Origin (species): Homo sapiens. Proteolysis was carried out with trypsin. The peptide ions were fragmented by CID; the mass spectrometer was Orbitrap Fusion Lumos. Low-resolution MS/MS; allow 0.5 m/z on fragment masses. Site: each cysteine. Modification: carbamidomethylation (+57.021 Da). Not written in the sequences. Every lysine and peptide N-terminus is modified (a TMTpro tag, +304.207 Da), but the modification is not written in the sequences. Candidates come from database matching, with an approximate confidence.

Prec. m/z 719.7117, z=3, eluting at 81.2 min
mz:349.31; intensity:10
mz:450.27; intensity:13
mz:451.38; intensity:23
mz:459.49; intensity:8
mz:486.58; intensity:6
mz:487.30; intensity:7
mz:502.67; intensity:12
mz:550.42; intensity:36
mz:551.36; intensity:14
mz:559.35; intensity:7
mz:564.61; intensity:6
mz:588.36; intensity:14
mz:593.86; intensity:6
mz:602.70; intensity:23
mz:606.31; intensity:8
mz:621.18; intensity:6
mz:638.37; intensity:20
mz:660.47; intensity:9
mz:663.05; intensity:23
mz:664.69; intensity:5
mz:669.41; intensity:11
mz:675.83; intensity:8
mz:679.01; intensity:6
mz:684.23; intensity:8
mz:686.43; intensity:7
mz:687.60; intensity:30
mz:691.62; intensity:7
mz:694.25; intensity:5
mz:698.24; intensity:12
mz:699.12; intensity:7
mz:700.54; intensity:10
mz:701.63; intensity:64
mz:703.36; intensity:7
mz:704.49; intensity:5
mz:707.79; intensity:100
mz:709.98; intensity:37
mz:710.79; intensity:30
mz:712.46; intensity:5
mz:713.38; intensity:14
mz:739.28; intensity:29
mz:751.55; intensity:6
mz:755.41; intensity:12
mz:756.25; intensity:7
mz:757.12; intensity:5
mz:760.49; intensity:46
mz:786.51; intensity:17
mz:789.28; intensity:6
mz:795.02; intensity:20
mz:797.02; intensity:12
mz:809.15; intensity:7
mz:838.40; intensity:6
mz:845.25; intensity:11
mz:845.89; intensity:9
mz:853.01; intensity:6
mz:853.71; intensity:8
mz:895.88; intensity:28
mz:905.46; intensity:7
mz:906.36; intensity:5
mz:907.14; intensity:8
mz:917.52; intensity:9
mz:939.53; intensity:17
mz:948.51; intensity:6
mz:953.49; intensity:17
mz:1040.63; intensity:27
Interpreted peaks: 349.31: y3+; 450.27: y4+; 588.36: b3+; 638.37: y6+; 660.47: b10++; 669.41: b4-H2O+ or y13-H2O++; 687.60: b4+; 709.98: b11++; 739.28: y7+; 760.49: b12++; 795.02: b13-H2O++; 838.40: y8+; 917.52: b6+; 939.53: b16-H2O++; 948.51: b16++; 953.49: y9+; 1040.63: y10+
Peptide: VALVN(deam)DSLSDVTSTTSSR
Match probability: 0.95
Mods: deamidation on N5
Explained intensity: 33%
Bond coverage: 11 of 17
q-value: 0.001
Protein match: Zinc finger CCCH-type antiviral protein 1 (ZC3HAV1, Q7Z2W4)
Protein's organism: Homo sapiens
Neutral mass: 2156.113 Da
Residues the ladder does not order: V1-L3, N5-D6, S7-L8, S13-T14, S17-R18